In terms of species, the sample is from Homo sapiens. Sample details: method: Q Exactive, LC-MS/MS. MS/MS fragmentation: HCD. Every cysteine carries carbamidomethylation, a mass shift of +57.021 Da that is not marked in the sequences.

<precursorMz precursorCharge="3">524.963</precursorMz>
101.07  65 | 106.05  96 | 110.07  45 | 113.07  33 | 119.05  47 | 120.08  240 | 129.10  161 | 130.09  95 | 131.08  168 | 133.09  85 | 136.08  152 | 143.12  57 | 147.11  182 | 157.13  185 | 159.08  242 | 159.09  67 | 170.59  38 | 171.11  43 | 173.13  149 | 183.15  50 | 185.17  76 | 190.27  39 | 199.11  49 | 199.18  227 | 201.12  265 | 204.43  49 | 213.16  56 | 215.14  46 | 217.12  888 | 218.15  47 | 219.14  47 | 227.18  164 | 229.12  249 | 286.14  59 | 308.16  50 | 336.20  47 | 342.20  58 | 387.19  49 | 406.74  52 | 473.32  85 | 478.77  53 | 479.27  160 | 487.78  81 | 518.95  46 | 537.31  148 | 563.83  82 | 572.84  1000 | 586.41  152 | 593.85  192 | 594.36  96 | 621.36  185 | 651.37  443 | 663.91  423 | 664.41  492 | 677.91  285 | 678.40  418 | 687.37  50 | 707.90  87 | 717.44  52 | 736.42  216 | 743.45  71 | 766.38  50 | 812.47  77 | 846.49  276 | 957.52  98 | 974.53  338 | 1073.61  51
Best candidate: TGLDLVQEMIRVAK
Confidence: almost certain, 99%
Lower-ranked matches: none
Modified residues: none
Explained intensity: 37%
Cleavages seen: 12 of 13
From protein: Propionyl-CoA carboxylase alpha chain, mitochondrial (PCCA, P05165)
Species: Homo sapiens
Stretches of unproven order: R11-V12
Assigned peaks: 147.11 is y1 +K | 218.15 is y2 +A | 473.32 is y4 +RV | 586.41 is y5 +I | 717.44 is y6 +M | 846.49 is y7 +E | 974.53 is y8 +Q | 487.78 is y8(2+) | 1073.61 is y9 +V | 537.31 is y9(2+) | 593.85 is y10(2+) +L | 651.37 is y11(2+) +D | 707.90 is y12(2+) +L | 736.42 is y13(2+) +G | 159.08 is b2 +TG | 387.19 is b4 +LD | 129.10 is y1-H2O | 130.09 is y1-NH3 | 201.12 is y2-NH3 | 957.52 is y8-NH3 | 478.77 is y8-H2O(2+) | 479.27 is y8-NH3(2+) | 131.08 is a2 | 286.14 is int. GLD | 342.20 is int. LDL | 101.07 is Imm-Q